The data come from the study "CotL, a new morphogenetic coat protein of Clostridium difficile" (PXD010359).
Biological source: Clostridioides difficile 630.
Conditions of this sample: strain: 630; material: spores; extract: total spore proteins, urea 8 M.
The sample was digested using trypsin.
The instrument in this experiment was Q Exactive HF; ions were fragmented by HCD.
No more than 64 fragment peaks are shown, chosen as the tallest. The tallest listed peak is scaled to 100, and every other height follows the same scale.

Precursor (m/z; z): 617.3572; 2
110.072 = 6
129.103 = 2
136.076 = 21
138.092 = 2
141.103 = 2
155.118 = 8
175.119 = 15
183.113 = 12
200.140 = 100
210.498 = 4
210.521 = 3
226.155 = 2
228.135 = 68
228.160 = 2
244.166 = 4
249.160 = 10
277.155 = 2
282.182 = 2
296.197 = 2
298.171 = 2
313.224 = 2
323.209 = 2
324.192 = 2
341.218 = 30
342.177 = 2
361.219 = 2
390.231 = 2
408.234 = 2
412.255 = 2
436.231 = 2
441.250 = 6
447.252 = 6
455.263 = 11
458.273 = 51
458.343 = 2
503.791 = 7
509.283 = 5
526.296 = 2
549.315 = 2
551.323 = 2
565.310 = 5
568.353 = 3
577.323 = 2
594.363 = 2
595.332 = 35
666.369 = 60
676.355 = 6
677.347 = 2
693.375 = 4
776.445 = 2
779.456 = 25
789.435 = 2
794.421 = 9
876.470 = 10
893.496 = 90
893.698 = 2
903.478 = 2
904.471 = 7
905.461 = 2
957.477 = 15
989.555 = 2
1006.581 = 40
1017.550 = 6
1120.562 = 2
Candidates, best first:
1. NLINIAHPSVR, probability 0.99
Modified residues: none | Formula: C54H92N18O15 | Explained intensity: 79% | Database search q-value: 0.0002 | Protein match: 4-hydroxybutyrate CoA transferase (cat2, Q185L2) | Organism: Clostridioides difficile | Observed mass: 1232.700 Da | Stretches of unproven order: N1-L2, S9-V10
Peak assignments: 110.072 = imm. H | 175.119 = y(1) | 200.140 = a(2) | 228.135 = b(2) | 298.171 = y(5)(2+) | 313.224 = a(3) | 323.209 = b(3)-18 | 324.192 = b(3)-17 | 341.218 = b(3) | 361.219 = y(3) | 390.231 = y(7)(2+) | 412.255 = int INIA | 436.231 = int NIAH | 441.250 = y(4)-17 | 447.252 = y(8)(2+) | 455.263 = b(4) | 458.273 = y(4) | 503.791 = y(9)(2+) | 551.323 = b(5)-17 | 577.323 = y(5)-18 | 595.332 = y(5) | 666.369 = y(6) | 776.445 = b(7) | 779.456 = y(7) | 876.470 = y(8)-17 | 893.496 = y(8) | 989.555 = y(9)-17 | 1006.581 = y(9)